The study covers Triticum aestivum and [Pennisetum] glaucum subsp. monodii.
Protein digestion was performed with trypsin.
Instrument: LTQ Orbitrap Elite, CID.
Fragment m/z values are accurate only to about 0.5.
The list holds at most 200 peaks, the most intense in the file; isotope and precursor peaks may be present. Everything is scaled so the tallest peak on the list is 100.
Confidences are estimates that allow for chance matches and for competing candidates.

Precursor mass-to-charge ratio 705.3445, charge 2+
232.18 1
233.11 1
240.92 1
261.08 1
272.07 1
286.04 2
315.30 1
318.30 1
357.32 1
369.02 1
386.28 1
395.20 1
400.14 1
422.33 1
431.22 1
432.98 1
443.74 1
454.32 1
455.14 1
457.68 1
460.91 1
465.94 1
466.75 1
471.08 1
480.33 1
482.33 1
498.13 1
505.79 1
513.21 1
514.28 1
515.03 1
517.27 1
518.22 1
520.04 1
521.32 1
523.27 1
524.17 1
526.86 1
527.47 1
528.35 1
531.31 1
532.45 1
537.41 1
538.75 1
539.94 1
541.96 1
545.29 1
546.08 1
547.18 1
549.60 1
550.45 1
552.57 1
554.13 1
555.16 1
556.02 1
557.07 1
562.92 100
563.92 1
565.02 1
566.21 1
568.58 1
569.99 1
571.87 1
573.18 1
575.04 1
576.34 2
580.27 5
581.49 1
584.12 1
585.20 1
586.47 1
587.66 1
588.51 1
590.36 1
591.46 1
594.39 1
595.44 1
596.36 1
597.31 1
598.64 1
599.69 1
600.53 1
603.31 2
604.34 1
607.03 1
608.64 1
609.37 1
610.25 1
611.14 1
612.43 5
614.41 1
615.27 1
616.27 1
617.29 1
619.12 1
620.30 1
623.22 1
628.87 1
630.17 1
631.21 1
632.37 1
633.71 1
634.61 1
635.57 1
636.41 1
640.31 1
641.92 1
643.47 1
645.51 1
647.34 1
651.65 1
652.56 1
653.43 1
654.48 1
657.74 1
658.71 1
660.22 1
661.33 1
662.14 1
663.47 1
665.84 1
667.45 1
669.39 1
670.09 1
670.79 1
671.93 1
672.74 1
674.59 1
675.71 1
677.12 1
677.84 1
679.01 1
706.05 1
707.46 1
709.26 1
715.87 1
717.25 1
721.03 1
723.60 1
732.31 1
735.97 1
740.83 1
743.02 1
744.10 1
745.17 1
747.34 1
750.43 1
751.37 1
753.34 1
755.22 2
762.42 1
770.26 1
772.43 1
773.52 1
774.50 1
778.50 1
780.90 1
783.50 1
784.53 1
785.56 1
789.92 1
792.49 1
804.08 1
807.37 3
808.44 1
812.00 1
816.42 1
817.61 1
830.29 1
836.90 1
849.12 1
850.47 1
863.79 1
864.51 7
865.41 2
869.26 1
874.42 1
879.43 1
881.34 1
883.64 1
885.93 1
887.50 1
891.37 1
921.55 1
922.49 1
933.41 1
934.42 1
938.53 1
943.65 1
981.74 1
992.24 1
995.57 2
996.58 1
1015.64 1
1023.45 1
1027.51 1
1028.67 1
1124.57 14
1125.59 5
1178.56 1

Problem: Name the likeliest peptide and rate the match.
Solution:
1. DAVPYGGGLGGAYGR, very high

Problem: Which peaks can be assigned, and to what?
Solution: 580.27: y(6), 807.37: y(9), 864.51: y(10), 1124.57: y(12), 562.92: y(12)²⁺, 612.43: y(13)²⁺, 808.44: y(9)+i, 865.41: y(10)+i, 1125.59: y(12)+i

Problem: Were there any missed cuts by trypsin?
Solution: No missed cleavages.

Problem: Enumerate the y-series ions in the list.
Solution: y6, y9, y10, y12 and y13.

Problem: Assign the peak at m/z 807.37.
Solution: Peak m/z 807.37 -> y(9): the last 9 residues (GGLGGAYGR), charge 1+.